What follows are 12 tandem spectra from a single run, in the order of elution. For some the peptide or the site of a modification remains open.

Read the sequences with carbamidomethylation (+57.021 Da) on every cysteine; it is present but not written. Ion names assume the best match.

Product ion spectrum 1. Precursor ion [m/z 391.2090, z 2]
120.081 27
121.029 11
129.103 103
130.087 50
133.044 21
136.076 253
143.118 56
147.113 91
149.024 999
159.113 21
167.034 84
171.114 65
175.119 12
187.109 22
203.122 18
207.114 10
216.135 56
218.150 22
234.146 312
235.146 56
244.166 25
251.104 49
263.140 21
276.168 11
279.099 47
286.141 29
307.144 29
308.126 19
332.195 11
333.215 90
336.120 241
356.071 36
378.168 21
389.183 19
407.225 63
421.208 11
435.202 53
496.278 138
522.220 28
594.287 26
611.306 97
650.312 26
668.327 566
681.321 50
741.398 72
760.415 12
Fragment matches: 147.113: y1+, 234.146: y2+, 333.215: y3+, 496.278: y4+, 611.306: y5+, 668.327: y6+, 171.114: b2+, 286.141: b3+, 129.103: y1-H2O+, 130.087: y1-NH3+, 216.135: y2-H2O+, 650.312: y6-H2O+, 143.118: a2+, 159.113: internal-VS-CO, 187.109: internal-VS, 235.146: internal-YV-CO, 251.104: internal-DY-CO, 263.140: internal-YV, 279.099: internal-DY, 336.120: internal-GDY, 378.168: internal-DYV, 136.076: immonium Y
Proposed peptides: {"LGDYVSK": "99%"}

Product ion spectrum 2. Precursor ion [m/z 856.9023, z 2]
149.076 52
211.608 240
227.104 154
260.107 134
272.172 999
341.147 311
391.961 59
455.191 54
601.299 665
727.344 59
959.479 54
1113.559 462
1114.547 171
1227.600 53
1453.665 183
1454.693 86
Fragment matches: 601.299: y5+, 959.479: y9+, 1113.559: y11+, 1227.600: y12+, 1453.665: y14+, 727.344: y14++, 260.107: b2+, 227.104: internal-PE, 341.147: internal-PEN, 455.191: internal-PNQD
Proposed peptides: {"MQPENPGGTTVPNQDK": "90%"}

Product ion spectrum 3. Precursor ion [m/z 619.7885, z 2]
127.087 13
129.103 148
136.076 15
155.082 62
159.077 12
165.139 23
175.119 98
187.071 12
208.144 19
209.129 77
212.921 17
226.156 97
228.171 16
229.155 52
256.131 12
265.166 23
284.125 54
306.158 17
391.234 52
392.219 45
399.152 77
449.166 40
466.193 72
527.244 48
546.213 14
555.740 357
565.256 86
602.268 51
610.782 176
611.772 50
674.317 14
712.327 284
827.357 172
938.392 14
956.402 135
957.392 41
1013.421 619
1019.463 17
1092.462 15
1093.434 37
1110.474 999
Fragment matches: 175.119: y1+, 306.158: y2+, 466.193: y3+, 565.256: y4+, 712.327: y5+, 827.357: y6+, 956.402: y7+, 1013.421: y8+, 1110.474: y9+, 555.740: y9++, 226.156: b2+, 527.244: b5+, 674.317: b6+, 449.166: y3-NH3+, 938.392: y7-H2O+, 1092.462: y9-H2O+, 1093.434: y9-NH3+, 208.144: b2-H2O+, 209.129: b2-NH3+, 265.166: b3-H2O+, 610.782: prec-H2O++, 127.087: internal-PG-CO, 155.082: internal-PG, 159.077: internal-GE-CO, 187.071: internal-GE, 284.125: internal-PGE, 399.152: internal-PGED
Proposed peptides: {"KPGEDFVCMR": "99%"}

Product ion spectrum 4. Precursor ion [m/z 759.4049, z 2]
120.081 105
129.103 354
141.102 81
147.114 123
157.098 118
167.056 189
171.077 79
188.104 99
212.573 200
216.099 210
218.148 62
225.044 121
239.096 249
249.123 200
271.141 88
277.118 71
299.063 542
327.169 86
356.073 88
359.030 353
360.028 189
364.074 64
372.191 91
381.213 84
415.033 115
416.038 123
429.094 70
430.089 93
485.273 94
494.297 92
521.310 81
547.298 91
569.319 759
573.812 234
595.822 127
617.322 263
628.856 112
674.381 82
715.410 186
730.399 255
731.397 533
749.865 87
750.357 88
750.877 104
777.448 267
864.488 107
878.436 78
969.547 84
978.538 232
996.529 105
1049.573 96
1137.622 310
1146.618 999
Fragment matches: 147.114: y1+, 218.148: y2+, 381.213: y3+, 494.297: y4+, 777.448: y7+, 864.488: y8+, 978.538: y9+, 1049.573: y10+, 1146.618: y11+, 573.812: y11++, 157.098: b2+, 271.141: b3+, 372.191: b4+, 129.103: a2+, 750.877: prec-NH3++
Proposed peptides: {"GVNTPANSPSVIYAK": "99%"}

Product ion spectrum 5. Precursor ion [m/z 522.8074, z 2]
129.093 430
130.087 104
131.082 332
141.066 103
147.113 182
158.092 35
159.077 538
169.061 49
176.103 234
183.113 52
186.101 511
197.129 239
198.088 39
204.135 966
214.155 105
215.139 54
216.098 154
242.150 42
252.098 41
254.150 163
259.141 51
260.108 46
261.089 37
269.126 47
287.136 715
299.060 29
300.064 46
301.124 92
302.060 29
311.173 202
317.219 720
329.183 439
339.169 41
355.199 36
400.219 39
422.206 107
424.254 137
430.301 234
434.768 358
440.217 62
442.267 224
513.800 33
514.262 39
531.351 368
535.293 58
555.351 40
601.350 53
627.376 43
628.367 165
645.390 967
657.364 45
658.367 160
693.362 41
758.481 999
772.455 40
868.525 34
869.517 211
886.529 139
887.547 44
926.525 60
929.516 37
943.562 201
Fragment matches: 147.113: y1+, 204.135: y2+, 317.219: y3+, 430.301: y4+, 531.351: y5+, 645.390: y6+, 758.481: y7+, 886.529: y8+, 943.562: y9+, 159.077: b2+, 287.136: b3+, 400.219: b4+, 514.262: b5+, 130.087: y1-NH3+, 627.376: y6-H2O+, 628.367: y6-NH3+, 868.525: y8-H2O+, 869.517: y8-NH3+, 434.768: y8-H2O++, 926.525: y9-NH3+, 141.066: b2-H2O+, 269.126: b3-H2O+, 131.082: a2+, 259.141: a3+, 513.800: prec-H2O++, 197.129: internal-TL-H2O, 198.088: internal-NT-H2O, 214.155: internal-QI-CO, 215.139: internal-TL, 216.098: internal-NT, 242.150: internal-QI, 311.173: internal-INT-H2O, 329.183: internal-INT, 442.267: internal-INTL
Proposed peptides: {"TGQINTLLGK": "99%"}

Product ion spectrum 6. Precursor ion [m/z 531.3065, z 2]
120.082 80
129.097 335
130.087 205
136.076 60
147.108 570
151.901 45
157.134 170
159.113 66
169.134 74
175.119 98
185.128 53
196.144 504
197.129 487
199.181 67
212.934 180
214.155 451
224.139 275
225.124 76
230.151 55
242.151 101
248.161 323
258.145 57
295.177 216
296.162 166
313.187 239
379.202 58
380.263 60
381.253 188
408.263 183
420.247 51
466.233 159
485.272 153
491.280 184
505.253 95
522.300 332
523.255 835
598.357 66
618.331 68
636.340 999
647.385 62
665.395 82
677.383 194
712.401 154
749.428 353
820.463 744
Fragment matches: 248.161: y2+, 379.202: y3+, 466.233: y4+, 523.255: y5+, 636.340: y6+, 749.428: y7+, 820.463: y8+, 242.151: b2+, 313.187: b3+, 130.087: y1-NH3+, 230.151: y2-H2O+, 618.331: y6-H2O+, 224.139: b2-H2O+, 225.124: b2-NH3+, 295.177: b3-H2O+, 296.162: b3-NH3+, 408.263: b4-H2O+, 665.395: b7-H2O+, 214.155: a2+, 522.300: prec-H2O++, 157.134: internal-LA-CO, 185.128: internal-LA, 258.145: internal-IGS
Proposed peptides: {"QLAIIGSMTK": "99%"}
Looks chimeric with: KDGAIINMASVASSVK, 3+, precursor 530.96. Ions: 420.247: y4+, 485.272: b5+, 491.280: y5+, 598.357: b6+, 677.383: y7+, 712.401: b7+

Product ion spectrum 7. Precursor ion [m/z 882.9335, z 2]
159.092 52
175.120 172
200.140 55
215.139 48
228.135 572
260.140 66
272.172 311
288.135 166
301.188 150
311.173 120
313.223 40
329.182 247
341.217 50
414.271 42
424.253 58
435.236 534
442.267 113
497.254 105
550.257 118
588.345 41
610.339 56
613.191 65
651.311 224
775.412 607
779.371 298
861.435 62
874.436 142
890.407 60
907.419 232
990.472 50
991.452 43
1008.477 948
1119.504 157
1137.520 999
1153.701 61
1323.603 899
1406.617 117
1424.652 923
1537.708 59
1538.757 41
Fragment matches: 175.120: y1+, 272.172: y2+, 435.236: y3+, 550.257: y4+, 651.311: y5+, 779.371: y6+, 1008.477: y8+, 1137.520: y9+, 1323.603: y10+, 1424.652: y11+, 228.135: b3+, 341.217: b4+, 442.267: b5+, 890.407: y7-NH3+, 990.472: y8-H2O+, 991.452: y8-NH3+, 1119.504: y9-H2O+, 424.253: b5-H2O+, 610.339: b6-H2O+, 200.140: a3+, 313.223: a4+, 414.271: a5+, 215.139: internal-IT, 260.140: internal-TW-CO, 288.135: internal-TW, 159.092: immonium W
Proposed peptides: {"GGIITWETQQTDYPR": "99%"}

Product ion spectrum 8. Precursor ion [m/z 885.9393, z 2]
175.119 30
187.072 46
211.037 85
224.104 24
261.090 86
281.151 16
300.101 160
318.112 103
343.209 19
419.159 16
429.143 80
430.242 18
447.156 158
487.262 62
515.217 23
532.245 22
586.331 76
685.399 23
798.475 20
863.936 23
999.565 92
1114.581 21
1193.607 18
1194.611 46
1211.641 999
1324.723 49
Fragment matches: 175.119: y1+, 343.209: y3+, 430.242: y4+, 487.262: y5+, 586.331: y6+, 685.399: y7+, 798.475: y8+, 999.565: y10+, 1114.581: y11+, 1211.641: y12+, 1324.723: y13+, 187.072: b2+, 318.112: b3+, 447.156: b4+, 1194.611: y12-NH3+, 300.101: b3-H2O+, 429.143: b4-H2O+, 419.159: a4+, 261.090: internal-ME
Proposed peptides: {"EGMEIPDNSLVVGSPAR": "99%"}

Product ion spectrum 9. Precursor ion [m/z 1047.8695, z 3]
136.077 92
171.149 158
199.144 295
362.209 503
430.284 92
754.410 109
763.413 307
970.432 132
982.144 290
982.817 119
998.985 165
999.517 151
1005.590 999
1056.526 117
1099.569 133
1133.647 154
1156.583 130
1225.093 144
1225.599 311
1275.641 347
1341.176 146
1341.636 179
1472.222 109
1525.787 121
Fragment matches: 430.284: y4+, 1005.590: y9+, 1133.647: y10+, 763.413: y14++, 1156.583: y22++, 1225.093: y23++, 1275.641: y24++, 1341.176: y25++, 1472.222: y27++, 199.144: b2+, 362.209: b3+, 754.410: y14-H2O++, 171.149: a2+, 136.077: immonium Y, 1225.599: y23++ M+1
Proposed peptides: {"VVYVMTHDSIGLGEDGPTHQPVEHLAALR": "90%"}

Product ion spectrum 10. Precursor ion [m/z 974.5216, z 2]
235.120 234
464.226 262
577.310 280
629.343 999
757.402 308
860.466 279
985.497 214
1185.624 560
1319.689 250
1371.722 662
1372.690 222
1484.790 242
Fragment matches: 629.343: y6+, 757.402: y8+, 985.497: y10+, 1185.624: y12+, 1371.722: y14+, 1484.790: y15+, 464.226: b5+, 577.310: b6+, 1319.689: b14+, 235.120: internal-PH
Proposed peptides: {"SAAPHLSVTVIDGAPAGAWK": "90%"}

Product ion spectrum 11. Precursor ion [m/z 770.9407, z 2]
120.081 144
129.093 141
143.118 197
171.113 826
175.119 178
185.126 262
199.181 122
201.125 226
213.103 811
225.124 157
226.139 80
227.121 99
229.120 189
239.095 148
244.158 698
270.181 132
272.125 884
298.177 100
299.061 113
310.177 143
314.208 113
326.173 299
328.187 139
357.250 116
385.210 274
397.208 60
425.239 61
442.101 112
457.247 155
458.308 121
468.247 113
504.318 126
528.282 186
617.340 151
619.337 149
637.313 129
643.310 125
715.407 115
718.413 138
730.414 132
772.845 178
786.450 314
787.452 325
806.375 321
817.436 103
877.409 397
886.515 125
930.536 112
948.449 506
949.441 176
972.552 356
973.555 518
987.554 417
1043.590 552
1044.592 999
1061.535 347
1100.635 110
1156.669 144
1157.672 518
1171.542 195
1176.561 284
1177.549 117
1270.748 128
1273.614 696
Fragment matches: 175.119: y1+, 458.308: y4+, 715.407: y6+, 786.450: y7+, 972.552: y9+, 1043.590: y10+, 1156.669: y11+, 272.125: b3+, 385.210: b4+
Proposed peptides: {"DGVLIASVAQEGLIR": "99%"}
Looks chimeric with: VAVPDIAAYDAFYK, 2+, precursor 771.90. Ions: 171.113: b2+, 270.181: b3+, 310.177: y2+, 457.247: y3+, 528.282: y4+, 643.310: y5+, 806.375: y6+, 877.409: y7+, 948.449: y8+, 1061.535: y9+, 1176.561: y10+, 1273.614: y11+

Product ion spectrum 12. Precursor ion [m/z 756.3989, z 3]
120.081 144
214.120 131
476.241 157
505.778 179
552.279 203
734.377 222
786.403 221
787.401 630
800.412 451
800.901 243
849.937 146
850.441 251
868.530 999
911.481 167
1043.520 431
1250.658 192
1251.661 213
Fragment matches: 868.530: y8+, 1250.658: y12+, 800.412: y14++, 849.937: y15++, 552.279: b6-NH3+, 850.441: y15++ M+1, 1251.661: y12+ M+1
Proposed peptides: {"QAGVNVVYWGGMHPEAGLLIR": "60%", "something else": "40%"}

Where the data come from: The sample under study is from Brucella abortus. Brucella abortus was exposed for 3 h to seven single stresses (serum, nutrient starvation, acid/heat/salt/osmotic, peroxide/nitric oxide, oxygen deficiency, iron limitation, polymyxin B) and a combined multi-stress, then compared with a control grown in tryptic soy broth. Label-free proteomics quantified the proteome changes, with two biological and two technical replicates per condition. Experimental condition: strain: 104-M; material: cells. Protease for the digest: trypsin. MS used: Q Exactive.